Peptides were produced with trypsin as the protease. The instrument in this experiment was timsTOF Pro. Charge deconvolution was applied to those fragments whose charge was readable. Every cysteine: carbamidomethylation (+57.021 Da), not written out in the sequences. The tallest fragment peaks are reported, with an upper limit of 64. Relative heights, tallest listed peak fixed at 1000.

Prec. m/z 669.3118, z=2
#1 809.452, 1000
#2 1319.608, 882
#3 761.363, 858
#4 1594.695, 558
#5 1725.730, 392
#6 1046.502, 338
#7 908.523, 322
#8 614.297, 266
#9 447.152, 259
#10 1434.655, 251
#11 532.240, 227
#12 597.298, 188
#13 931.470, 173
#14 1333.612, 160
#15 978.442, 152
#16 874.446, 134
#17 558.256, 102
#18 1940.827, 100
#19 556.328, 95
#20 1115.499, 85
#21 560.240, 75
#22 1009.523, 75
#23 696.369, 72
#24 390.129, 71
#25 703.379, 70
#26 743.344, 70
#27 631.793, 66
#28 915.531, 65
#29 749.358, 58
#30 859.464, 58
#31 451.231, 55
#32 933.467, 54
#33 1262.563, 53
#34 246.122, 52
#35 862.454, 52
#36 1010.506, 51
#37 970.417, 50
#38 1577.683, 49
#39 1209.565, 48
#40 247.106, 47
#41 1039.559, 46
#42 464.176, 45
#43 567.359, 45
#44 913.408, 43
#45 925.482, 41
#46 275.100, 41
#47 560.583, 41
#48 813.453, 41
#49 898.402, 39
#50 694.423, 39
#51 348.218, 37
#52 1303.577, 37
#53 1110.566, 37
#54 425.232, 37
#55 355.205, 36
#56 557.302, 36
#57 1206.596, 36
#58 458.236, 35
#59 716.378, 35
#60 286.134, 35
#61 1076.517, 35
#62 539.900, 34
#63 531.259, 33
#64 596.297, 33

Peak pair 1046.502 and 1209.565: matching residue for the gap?
The gap amounts to 163.063; the matching residue is tyrosine (Y) at residue mass 163.063.

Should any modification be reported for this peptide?
Negative.

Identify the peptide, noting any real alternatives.
QYDGIFYEFR
Chance of being right: 99%
Could also be: none close

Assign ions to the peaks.
y3	451.231
y4	614.297
y5	761.363
y6	874.446
y7	931.470
y8	1046.502
y9	1209.565
b4	464.176
y5-H2O	743.344
b2-NH3	275.100
b3-NH3	390.129
b4-NH3	447.152
b5-NH3	560.240